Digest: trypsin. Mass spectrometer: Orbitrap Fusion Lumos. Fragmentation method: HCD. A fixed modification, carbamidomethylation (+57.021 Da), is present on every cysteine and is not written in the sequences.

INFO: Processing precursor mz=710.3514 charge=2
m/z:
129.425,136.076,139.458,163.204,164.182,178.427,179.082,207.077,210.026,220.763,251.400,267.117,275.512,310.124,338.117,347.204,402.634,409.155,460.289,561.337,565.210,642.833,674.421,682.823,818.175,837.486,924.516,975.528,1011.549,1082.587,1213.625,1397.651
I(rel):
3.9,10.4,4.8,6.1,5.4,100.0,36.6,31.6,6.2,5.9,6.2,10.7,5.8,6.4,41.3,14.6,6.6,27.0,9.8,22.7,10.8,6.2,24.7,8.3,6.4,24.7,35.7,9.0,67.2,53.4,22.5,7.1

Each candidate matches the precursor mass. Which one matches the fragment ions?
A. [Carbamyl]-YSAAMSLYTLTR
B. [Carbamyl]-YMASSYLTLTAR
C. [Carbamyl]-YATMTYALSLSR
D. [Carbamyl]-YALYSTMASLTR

B, which is [Carbamyl]-YMASSYLTLTAR.

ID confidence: strong
Peaks accounted for:
* 136.076 = Imm-Y
* 179.082 = a1
* 207.077 = b1
* 310.124 = a2
* 338.117 = b2
* 347.204 = y3
* 409.155 = b3
* 460.289 = y4
* 561.337 = y5
* 565.210 = b5-H2O
* 674.421 = y6
* 837.486 = y7
* 924.516 = y8
* 1011.549 = y9
* 1082.587 = y10
* 1213.625 = y11